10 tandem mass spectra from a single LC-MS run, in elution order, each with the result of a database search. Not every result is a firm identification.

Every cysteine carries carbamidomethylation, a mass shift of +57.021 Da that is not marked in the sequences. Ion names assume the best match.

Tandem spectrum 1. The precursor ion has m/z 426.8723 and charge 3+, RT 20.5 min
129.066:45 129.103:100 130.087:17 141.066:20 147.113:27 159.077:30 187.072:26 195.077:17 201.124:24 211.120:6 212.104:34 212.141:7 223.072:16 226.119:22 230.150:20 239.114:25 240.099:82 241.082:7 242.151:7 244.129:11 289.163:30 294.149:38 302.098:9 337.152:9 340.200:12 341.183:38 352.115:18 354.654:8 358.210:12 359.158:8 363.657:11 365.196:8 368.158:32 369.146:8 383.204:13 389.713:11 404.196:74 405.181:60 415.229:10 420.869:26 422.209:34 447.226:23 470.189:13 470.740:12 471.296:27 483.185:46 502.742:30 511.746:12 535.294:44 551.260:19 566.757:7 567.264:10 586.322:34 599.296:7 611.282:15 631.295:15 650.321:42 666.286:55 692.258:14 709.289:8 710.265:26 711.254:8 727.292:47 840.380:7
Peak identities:
y1 +K 147.113
y2 +M(+15.99) 294.149
y3 +Q 422.209
y4 +I 535.294
y5 +D 650.321
y6²⁺ +K 389.713
y7²⁺ +D 447.226
y8²⁺ +E 511.746
b9²⁺ 566.757
y1-H2O 129.103
y1-NH3 130.087
y2-CH4SO 230.150
y3-CH4SO 358.210
y3-H2O 404.196
y3-NH3 405.181
y4-CH4SO 471.296
y5-CH4SO 586.322
y7-CH4SO²⁺ 415.229
y8-H2O²⁺ 502.742
y9-NH3²⁺ 567.264
b2-H2O 239.114
b2-NH3 240.099
b3-H2O 368.158
b3-NH3 369.146
b4-H2O 483.185
b5-H2O 611.282
b6-NH3 727.292
b6-H2O²⁺ 363.657
b7-NH3 840.380
precursor-H2O³⁺ 420.869
int IQ 242.151
int DK 244.129
int DKD 359.158
Ranking:
* QQEDKDIQM(+15.99)K | high
Modifications: oxidation on M9 | From protein: Disabled homolog 2-interacting protein (DAB2IP, Q5VWQ8) | Taxon: Homo sapiens | Observed mass: 1277.595 Da | Order not shown by the fragments: none

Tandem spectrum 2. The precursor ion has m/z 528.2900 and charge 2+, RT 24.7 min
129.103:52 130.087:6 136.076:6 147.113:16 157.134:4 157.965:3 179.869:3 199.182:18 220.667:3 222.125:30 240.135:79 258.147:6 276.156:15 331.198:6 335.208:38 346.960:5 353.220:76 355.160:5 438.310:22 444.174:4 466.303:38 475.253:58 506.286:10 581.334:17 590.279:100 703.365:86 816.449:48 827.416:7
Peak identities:
y1 +K 147.113
y2 +E 276.156
y4 +AQ 475.253
y5 +D 590.279
y6 +I 703.365
y7 +I 816.449
b2 +(-17.03)-QK 240.135
b3 +I 353.220
b4 +I 466.303
b5 +D 581.334
y1-H2O 129.103
y1-NH3 130.087
y2-H2O 258.147
b2-H2O 222.125
b3-H2O 335.208
a4 438.310
int DAQE 444.174
Ranking:
* (-17.03)-QKIIDAQEK | high
Modifications: cyclisation to pyroglutamate on the N-terminus | Observed mass: 1054.565 Da | Order not shown by the fragments: Q1-K2, A6-Q7

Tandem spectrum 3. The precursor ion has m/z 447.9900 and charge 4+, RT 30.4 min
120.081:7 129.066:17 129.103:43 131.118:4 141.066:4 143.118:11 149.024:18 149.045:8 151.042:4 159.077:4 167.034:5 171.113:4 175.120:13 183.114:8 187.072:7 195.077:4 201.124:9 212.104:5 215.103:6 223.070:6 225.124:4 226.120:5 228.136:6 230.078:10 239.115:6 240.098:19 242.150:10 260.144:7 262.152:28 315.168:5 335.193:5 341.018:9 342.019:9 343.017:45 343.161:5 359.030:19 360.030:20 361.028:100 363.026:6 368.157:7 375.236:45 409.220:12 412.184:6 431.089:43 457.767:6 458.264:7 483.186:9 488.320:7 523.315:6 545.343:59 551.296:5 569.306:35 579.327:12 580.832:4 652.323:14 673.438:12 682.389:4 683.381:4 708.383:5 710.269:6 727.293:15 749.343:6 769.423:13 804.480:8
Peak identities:
y1 +R 175.120
y2 +S 262.152
y3 +I 375.236
y4 +I 488.320
y5 +G 545.343
y6 +K 673.438
y7 +M 804.480
y9²⁺ +IQ 523.315
y10²⁺ +D 580.832
y8-H2O²⁺ 457.767
y8-NH3²⁺ 458.264
b2-H2O 239.115
b2-NH3 240.098
b3-H2O 368.157
b4-H2O 483.186
b6-NH3 727.293
Ranking:
* QQEDKDIQMKGIISR | high
Modifications: none | From protein: Disabled homolog 2-interacting protein (DAB2IP, Q5VWQ8) | Taxon: Homo sapiens | Observed mass: 1787.931 Da | Order not shown by the fragments: Q1-K5, I7-Q8

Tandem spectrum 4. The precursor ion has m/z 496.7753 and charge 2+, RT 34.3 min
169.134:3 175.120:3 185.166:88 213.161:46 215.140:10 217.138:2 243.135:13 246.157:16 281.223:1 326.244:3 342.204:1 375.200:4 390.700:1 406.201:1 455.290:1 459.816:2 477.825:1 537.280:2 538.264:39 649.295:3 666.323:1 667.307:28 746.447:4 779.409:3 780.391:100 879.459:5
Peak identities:
y1 +R 175.120
y2 +A 246.157
y3 +Q(+0.98) 375.200
y4 +Y 538.264
y5 +E 667.307
y6 +L 780.391
y6²⁺ 390.700
y7 +V 879.459
b2 +LV 213.161
b3 +L 326.244
b4 +E 455.290
y5-H2O 649.295
a2 185.166
int LE-CO 215.140
int LE 243.135
int VLE 342.204
int LEY 406.201
Ranking:
* LVLEYQ(+0.98)AR | high
Modifications: deamidation on Q6 | From protein: Disabled homolog 2-interacting protein (DAB2IP, Q5VWQ8) | Taxon: Homo sapiens | Observed mass: 991.536 Da | Order not shown by the fragments: none

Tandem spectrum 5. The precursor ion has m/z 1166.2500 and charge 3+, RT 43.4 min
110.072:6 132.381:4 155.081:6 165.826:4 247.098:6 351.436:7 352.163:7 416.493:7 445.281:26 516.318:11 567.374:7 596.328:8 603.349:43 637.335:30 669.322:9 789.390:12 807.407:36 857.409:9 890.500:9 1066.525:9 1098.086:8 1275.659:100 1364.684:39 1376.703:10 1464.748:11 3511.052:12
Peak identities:
y4 445.281
y5 +A 516.318
y6 +S 603.349
y9 +SSI 890.500
y14 1275.659
y15 +T 1376.703
b3 +DVH 352.163
b6 +TAL 637.335
b11 1066.525
b14 +GQL 1364.684
b8-H2O 807.407
int PG 155.081
immonium H 110.072
Ranking:
* DVHTALSTPGSGQLPGTNDLASTPGSGSSSISAGLQK at M+1 | fairly high
Modifications: none | From protein: Disabled homolog 2-interacting protein (DAB2IP, Q5VWQ8) | Taxon: Homo sapiens | Observed mass: 3495.728 Da (M+1 peak) | Order not shown by the fragments: D1-H3, T4-L6, S7-S11, G12-L14, P15-S22, P24-S28, S29-I31, G34-K37

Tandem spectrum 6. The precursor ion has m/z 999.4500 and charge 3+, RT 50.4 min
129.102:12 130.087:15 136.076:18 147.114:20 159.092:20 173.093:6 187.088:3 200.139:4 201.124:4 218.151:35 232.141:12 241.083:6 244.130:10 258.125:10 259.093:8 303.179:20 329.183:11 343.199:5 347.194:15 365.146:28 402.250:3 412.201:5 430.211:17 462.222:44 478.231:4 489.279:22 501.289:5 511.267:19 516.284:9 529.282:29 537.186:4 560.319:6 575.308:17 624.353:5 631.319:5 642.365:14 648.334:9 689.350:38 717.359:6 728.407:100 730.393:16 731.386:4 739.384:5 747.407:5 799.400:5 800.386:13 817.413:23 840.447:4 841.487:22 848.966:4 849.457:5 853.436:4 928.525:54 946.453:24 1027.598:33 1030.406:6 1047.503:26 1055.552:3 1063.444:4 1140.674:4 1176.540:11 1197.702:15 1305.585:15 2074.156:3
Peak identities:
y1 +K 147.114
y2 +A 218.151
y3 +E 347.194
y4 +D 462.222
y5 +L 575.308
y6 +N 689.350
y7 +Q 817.413
y8 +E 946.453
y9 +T 1047.503
y10 +E 1176.540
y11 +E 1305.585
b2 +TA 173.093
b3 +A 244.130
b4 +W 430.211
b5 +V 529.282
b6 +L 642.365
y1-H2O 129.102
y1-NH3 130.087
y2-H2O 200.139
y2-NH3 201.124
y3-H2O 329.183
y7-H2O 799.400
y7-NH3 800.386
b4-H2O 412.201
b5-H2O 511.267
b6-H2O 624.353
b7-NH3 739.384
int EE-H2O 241.083
int AW 258.125
int EE 259.093
int YEED 537.186
immonium Y 136.076
immonium W 159.092
Ranking:
* TAAWVLNN(+0.98)GQYEEDVEETEQNLDEAK | medium
* TAAWVLN(+0.98)NGQYEEDVEETEQNLDEAK | very low
* TAAWVLNNGQ(+0.98)YEEDVEETEQNLDEAK | very low
From protein: Ras GTPase-activating protein nGAP (RASAL2, Q9UJF2) | Taxon: Homo sapiens | Observed mass: 2995.328 Da

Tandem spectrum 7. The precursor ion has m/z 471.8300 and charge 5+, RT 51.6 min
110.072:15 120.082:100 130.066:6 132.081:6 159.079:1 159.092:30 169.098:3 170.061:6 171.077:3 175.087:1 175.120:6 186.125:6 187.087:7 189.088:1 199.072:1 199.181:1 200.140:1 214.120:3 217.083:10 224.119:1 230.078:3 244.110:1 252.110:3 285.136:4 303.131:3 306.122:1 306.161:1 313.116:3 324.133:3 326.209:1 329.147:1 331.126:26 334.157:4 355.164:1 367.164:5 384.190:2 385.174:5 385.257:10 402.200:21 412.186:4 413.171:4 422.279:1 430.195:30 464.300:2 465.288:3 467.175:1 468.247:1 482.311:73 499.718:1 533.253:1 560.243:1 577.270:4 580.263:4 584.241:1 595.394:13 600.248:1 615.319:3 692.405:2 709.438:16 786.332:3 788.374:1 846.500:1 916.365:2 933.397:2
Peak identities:
y1 +R 175.120
y3 +PL 385.257
y4 +P 482.311
y5 +L 595.394
y6 +N 709.438
y7 +H 846.500
b2 +TD 217.083
b3 +N 331.126
b4 +V 430.195
b5 +F 577.270
y4-H2O 464.300
y4-NH3 465.288
y6-NH3 692.405
b2-H2O 199.072
b3-H2O 313.116
b4-H2O 412.186
b4-NH3 413.171
b5-NH3 560.243
a2 189.088
a3 303.131
a4 402.200
int NV-CO 186.125
int NV 214.120
int DN 230.078
int WG 244.110
int HN 252.110
int HF 285.136
int GEH-H2O 306.122
int FW-CO 306.161
int GEH 324.133
int DNV 329.147
int FW 334.157
immonium H 110.072
immonium F 120.082
immonium W 159.092
Ranking:
* TDNVFWGEHFEFHNLPPLR | fairly high
Modifications: none | From protein: Disabled homolog 2-interacting protein (DAB2IP, Q5VWQ8) | Taxon: Homo sapiens | Observed mass: 2354.114 Da | Order not shown by the fragments: T1-D2, W6-F12, P17-L18

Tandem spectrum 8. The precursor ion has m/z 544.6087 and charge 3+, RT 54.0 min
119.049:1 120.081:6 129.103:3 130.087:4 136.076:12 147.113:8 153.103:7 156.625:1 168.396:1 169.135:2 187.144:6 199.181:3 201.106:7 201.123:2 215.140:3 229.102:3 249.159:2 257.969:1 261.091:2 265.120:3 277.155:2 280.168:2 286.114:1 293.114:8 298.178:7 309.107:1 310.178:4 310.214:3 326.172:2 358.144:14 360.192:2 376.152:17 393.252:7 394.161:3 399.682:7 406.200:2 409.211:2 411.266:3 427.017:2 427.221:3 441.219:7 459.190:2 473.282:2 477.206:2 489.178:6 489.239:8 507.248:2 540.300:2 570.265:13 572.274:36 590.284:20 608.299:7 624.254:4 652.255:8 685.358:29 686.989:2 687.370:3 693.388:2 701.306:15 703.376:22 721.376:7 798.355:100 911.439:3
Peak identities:
y1 +K 147.113
y2 +Y 310.178
y3 +M 441.219
y4 +E 570.265
y5 +M 701.306
y6 +P 798.355
y6²⁺ 399.682
y7 +L 911.439
b2 +YQ(+0.98) 293.114
b3 +T 394.161
b4 +I 507.248
b5 +T 608.299
b6 +I 721.376
y1-H2O 129.103
y1-NH3 130.087
b3-H2O 376.152
b4-H2O 489.239
b5-H2O 590.284
b6-H2O 703.376
a2 265.120
a6 693.388
int TI-CO 187.144
int PM-CO 201.106
int TI 215.140
int PM 229.102
int ME 261.091
int PME 358.144
immonium Y 136.076
Ranking:
* YQ(+0.98)TITILPMEMYK | high
Modifications: deamidation on Q2 | From protein: Disabled homolog 2-interacting protein (DAB2IP, Q5VWQ8) | Taxon: Homo sapiens | Observed mass: 1630.804 Da | Order not shown by the fragments: Y1-Q2

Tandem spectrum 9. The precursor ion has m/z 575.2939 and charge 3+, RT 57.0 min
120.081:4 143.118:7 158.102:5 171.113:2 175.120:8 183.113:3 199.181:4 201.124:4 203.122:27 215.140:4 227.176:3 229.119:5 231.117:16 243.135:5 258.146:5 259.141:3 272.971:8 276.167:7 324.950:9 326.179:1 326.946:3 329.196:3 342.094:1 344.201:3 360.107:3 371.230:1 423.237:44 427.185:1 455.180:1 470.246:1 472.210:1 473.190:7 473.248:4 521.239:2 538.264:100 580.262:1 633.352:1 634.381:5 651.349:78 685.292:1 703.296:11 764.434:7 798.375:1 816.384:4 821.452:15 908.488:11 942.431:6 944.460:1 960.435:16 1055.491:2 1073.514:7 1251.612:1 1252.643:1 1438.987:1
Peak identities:
y1 +R 175.120
y2 +T 276.167
y3 +F 423.237
y4 +D 538.264
y5 +I 651.349
y5²⁺ 326.179
y6 +L 764.434
y7 +G 821.452
y8 +S 908.488
y11 +N(+0.98)DL 1251.612
b2 +MV 231.117
b3 +I 344.201
b4 +E 473.248
b6 +N(+0.98)D 703.296
b7 +L 816.384
b9 +SG 960.435
b10 +L 1073.514
y2-NH3 259.141
y4-NH3 521.239
b6-H2O 685.292
b7-H2O 798.375
b9-H2O 942.431
a2 203.122
int GL-CO 143.118
int GL 171.113
int LS-H2O 183.113
int LI-CO 199.181
int LS 201.124
int IE-CO 215.140
int LI 227.176
int DL 229.119
int IE 243.135
int LSG 258.146
int EN(+0.98)D-H2O 342.094
int EN(+0.98)D 360.107
int LSGL 371.230
int IEN(+0.98)D 473.190
immonium F 120.081
Ranking:
* MVIEN(+0.98)DLSGLIDFTR | high
Modifications: deamidation on N5 | From protein: Disabled homolog 2-interacting protein (DAB2IP, Q5VWQ8) | Taxon: Homo sapiens | Observed mass: 1722.860 Da | Order not shown by the fragments: M1-V2, N5-D6

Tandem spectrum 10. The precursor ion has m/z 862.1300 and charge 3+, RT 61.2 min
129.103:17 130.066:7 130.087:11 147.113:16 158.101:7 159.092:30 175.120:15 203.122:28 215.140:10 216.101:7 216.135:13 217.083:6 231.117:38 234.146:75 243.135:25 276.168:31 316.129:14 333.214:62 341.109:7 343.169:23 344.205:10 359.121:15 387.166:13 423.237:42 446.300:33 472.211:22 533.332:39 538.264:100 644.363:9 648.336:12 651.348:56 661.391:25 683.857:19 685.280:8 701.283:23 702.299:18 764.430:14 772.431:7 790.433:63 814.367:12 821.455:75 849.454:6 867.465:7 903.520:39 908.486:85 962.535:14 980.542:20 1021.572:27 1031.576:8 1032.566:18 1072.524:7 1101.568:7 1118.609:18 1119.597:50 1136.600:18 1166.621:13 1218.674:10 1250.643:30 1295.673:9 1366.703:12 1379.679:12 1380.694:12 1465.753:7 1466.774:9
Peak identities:
y1 +K 147.113
y2 +S 234.146
y3 +V 333.214
y4 +I 446.300
y5 +S 533.332
y6 +Q 661.391
y7 +E 790.433
y8 +L 903.520
y9 +Q 1031.576
y10 +S 1118.609
b2 +EL 243.135
b8 867.465
b9 +L 980.542
b10 +W 1166.621
b11 +E 1295.673
b11²⁺ 648.336
b12 +A 1366.703
b12²⁺ 683.857
y1-H2O 129.103
y1-NH3 130.087
y2-H2O 216.135
y6-NH3 644.363
y22-H2O²⁺ 1218.674
b8-H2O 849.454
b9-H2O 962.535
a2 215.140
int SQ 216.101
int WE 316.129
int WEA 387.166
immonium W 159.092
Ranking:
* ELSSLHSLLWEAVSQLEQSIVSK at M+1 | fairly high
Modifications: none | From protein: Disabled homolog 2-interacting protein (DAB2IP, Q5VWQ8) | Taxon: Homo sapiens | Observed mass: 2583.368 Da (M+1 peak) | Order not shown by the fragments: E1-L2, S3-L8
Likely interfering peptide: MVIENDLSGLIDFTR [z=2] - y1 175.120, b2 231.117, y2 276.168, y3 423.237, y4 538.264, y5 651.348, y6 764.430, y7 821.455, y8 908.486, y9 1021.572, y10 1136.600, y11 1250.643, y12 1379.679

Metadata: Material from Homo sapiens was analysed. Protease: trypsin. The peptide ions were fragmented by HCD.